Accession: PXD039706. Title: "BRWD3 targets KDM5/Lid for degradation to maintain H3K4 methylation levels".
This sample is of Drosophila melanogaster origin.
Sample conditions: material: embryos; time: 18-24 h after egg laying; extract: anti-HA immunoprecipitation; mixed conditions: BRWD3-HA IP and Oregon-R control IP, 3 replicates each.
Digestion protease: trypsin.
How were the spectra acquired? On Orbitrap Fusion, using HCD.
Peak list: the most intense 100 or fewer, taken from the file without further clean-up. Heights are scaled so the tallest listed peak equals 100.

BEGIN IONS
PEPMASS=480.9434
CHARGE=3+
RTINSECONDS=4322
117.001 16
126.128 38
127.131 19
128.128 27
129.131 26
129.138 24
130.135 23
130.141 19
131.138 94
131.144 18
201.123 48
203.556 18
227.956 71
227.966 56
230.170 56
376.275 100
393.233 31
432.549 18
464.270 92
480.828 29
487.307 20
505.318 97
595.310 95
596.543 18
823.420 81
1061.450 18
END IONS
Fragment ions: 376.275 y1, 505.318 y2, 393.233 b1, 464.270 b2, 595.310 b3, 823.420 b5, 487.307 y2-18, 230.170 intact tag, 126.128 tag reporter, 127.131 tag reporter, 128.128 tag reporter, 129.131 tag reporter, 129.138 tag reporter, 130.135 tag reporter, 130.141 tag reporter, 131.138 tag reporter, 131.144 tag reporter
Peptide matches:
- (tmt)-YAMLDIEK(tmt) 0.99
Formula: C60[13C]8H111N11[15N]2O18S; Monoisotopic mass: 1439.8100 Da; Mass error: -1.1 ppm; Intensity explained: 75%; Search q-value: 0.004; Protein match: Vitellogenin-1 (Yp1, P02843); Measured neutral mass: 1439.808 Da; Stretches of unproven order: L4-D5